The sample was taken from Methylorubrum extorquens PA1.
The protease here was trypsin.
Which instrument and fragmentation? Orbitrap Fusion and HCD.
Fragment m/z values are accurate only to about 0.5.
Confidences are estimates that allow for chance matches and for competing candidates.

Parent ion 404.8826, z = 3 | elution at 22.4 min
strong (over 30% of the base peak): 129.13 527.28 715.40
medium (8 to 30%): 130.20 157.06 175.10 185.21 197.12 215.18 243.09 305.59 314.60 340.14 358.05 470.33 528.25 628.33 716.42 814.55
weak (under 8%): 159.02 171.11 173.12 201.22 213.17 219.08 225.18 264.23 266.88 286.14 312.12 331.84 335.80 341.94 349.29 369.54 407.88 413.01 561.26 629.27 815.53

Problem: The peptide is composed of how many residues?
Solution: The peptide has 12 residues.

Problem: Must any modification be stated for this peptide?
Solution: The answer is no.

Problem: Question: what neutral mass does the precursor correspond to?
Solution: Neutral mass = 3 × (m/z − 1.00728) = 1211.626 Da.

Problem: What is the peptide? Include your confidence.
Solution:
1. GVELVSTGGTHR (confidence 99%)

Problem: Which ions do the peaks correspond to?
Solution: a2 = 129.13, y1 = 175.10, y5^2+ = 264.23, b3 = 286.14, y2 = 312.12, y6^2+ = 314.60, y7-H2O^2+ = 349.29, y7^2+ = 358.05, y8^2+ = 407.88, y4 or a5 = 470.33, y5 = 527.28, y5 iso1 = 528.25, y6 = 628.33, y6 iso1 = 629.27, y7 = 715.40, y7 iso1 = 716.42, y8 = 814.55, y8 iso1 = 815.53